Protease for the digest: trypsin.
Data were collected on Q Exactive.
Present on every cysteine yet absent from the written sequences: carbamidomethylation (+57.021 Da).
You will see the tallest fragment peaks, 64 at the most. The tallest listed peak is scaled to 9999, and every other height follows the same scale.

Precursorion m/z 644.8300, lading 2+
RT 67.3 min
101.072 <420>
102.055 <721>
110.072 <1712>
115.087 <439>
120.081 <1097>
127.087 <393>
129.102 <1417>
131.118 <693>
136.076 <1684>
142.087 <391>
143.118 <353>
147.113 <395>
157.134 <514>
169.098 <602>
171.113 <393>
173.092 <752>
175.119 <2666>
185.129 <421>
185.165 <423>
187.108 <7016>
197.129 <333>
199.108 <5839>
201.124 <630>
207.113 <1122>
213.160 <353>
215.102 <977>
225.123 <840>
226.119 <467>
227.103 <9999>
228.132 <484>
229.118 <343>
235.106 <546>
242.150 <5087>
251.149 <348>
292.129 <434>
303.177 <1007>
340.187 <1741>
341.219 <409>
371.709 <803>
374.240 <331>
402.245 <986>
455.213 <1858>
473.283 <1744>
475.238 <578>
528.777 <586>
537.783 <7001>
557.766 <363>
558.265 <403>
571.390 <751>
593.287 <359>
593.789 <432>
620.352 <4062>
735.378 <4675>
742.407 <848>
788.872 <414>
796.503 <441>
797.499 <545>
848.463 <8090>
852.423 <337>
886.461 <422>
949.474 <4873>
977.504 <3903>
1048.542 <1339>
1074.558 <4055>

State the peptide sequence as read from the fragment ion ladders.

For precursor m/z 644.8300 and charge 2+: neutral mass 1287.645 Da.

The y ions, taken from the C-terminus, build up from water plus a proton (19.018):
y1 175.119: +156.101 = R
y2 303.177: +128.058 = Q
y3 402.245: +99.068 = V
y4 473.283: +71.038 = A
y5 620.352: +147.069 = F
y6 735.378: +115.026 = D
y7 848.463: +113.085 = L/I
y8 977.504: +129.041 = E
y9 1074.558: +97.054 = P
Subtract the last y ion from the whole peptide (MH+): 214.09 = a gap that fits D + V (order open)

From these steps alone: <gap 214.09>PELDFAVQR. I and L are not distinguished.

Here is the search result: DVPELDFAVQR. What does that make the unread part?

214.09 Da is DV, whose residues add up to 214.095.
Peptide mass: 1287.646 Da (calculated).

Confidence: high, 99%
Peak assignments:
  175.119 y1+
  303.177 y2+
  402.245 y3+
  473.283 y4+
  620.352 y5+
  735.378 y6+
  848.463 y7+
  977.504 y8+
  1074.558 y9+
  537.783 y9++
  215.102 b2+
  528.777 y9-H2O++
  187.108 a2+
  143.118 internal AV-CO
  171.113 internal AV
  197.129 internal VP
  199.108 internal PE-CO
  201.124 internal LD-CO
  227.103 internal PE
  228.132 internal VQ
  229.118 internal LD
  340.187 internal PEL
  455.213 internal PELD
  101.072 Q immonium
  102.055 E immonium
  120.081 F immonium
Probably mixed in: IQVPSLNFSER (2+, m/z 645.35): b2+ 242.150, b3+ 341.219, y7+ 852.423, y8+ 949.474, y9+ 1048.542